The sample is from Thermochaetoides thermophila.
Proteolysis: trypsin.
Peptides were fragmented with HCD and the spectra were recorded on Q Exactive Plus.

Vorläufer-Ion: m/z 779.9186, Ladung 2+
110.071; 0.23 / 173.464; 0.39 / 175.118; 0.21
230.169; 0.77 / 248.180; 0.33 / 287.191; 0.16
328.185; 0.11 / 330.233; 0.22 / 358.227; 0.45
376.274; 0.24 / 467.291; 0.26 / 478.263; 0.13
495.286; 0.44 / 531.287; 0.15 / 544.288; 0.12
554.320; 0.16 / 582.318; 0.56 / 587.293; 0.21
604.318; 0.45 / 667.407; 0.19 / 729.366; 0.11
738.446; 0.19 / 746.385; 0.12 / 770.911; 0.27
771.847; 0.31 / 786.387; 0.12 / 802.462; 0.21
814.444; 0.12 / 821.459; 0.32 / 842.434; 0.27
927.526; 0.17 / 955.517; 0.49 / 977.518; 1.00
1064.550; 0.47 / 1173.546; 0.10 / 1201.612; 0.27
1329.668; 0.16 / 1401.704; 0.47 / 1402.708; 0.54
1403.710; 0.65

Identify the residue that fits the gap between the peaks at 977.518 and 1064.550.
Delta = 87.032; match: serine (S) (residue mass 87.032).

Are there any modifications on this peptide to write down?
Yes, namely a TMT 6/10/11-plex tag on the N-terminus.

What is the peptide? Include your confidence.
[TMT6plex]-GAHSPYLPFGAGR
Confidence: confident

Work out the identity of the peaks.
y1 175.118, y6 604.318, y9 977.518, y10 1064.550, y11 1201.612, b1 287.191, b2 358.227, b3 495.286, b4 582.318, b6 842.434, b7 955.517, b7^2+ 478.263, y6-NH3 587.293, a2 330.233, a3 467.291, a4 554.320, a6 814.444, a7 927.526, prec-H2O^2+ 770.911, imm. H 110.071, whole tag 230.169

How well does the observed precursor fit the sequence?
The error is -1.8 ppm relative to the theoretical m/z of 779.9200.

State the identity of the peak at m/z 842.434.
m/z 842.434 represents b6, namely the first 6 residues (GAHSPY), charge 1+.

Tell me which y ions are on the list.
y1, y6, y9, y10 and y11.

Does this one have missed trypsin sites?
No.